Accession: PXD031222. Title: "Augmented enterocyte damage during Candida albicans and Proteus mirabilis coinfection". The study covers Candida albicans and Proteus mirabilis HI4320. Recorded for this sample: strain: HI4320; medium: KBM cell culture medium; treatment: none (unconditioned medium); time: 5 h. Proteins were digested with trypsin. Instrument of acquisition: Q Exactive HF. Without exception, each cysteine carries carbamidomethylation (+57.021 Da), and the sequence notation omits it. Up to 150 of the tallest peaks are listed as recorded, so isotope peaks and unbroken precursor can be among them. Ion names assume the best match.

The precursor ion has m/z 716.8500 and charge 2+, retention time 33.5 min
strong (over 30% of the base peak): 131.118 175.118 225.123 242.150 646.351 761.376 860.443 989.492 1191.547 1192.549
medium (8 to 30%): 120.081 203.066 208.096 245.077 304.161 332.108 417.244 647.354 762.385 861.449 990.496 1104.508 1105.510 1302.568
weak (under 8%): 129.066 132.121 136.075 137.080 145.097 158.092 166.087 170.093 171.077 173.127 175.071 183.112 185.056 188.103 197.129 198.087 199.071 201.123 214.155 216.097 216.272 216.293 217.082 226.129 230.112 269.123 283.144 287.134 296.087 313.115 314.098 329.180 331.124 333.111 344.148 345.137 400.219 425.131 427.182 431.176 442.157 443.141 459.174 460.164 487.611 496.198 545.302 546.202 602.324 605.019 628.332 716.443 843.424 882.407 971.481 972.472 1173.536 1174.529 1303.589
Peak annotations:
y1	175.118
y2	304.161
y3	417.244
y4	545.302
y5	646.351
y6	761.376
y7	860.443
y8	989.492
y9	1104.508
y10	1191.547
b2	242.150
b3	329.180
y1-NH3	158.092
y2-NH3	287.134
y3-NH3	400.219
y7-NH3	843.424
y8-H2O	971.481
y10-H2O	1173.536
y11-NH3	1302.568
b2-NH3	225.123
b4-NH3	427.182
a2	214.155
int. SD-CO	175.071
int. SD-H2O	185.056
int. QS-CO	188.103
int. QS-H2O	198.087
int. DT-H2O	199.071
int. SD	203.066
int. QS	216.097
int. DT	217.082
int. TQ	230.112
int. DE	245.077
int. QSD-H2O	313.115
int. SDE-H2O	314.098
int. QSD	331.124
int. SDE	332.108
int. DTQ	345.137
int. SDEV	431.176
int. DEVD	459.174
int. QSDE	460.164
b2-NH3 iso1	226.129
int. SDE iso1	333.111
y5 iso1	647.354
y6 iso1	762.385
y7 iso1	861.449
y8 iso1	990.496
y9 iso1	1105.510
y10 iso1	1192.549
Assignment: IQSDEVDTQIER
How sure: 0.99
Other possibilities: -
PTMs: none
Molecular formula: C58H97N17O25
Calculated monoisotopic mass: 1431.6842 Da
Precursor mass error: +0.9 ppm
Source protein: Phosphoenolpyruvate-protein phosphotransferase (ptsI, B4EZR7)
Position in protein: 31-42
Protein's organism: Proteus mirabilis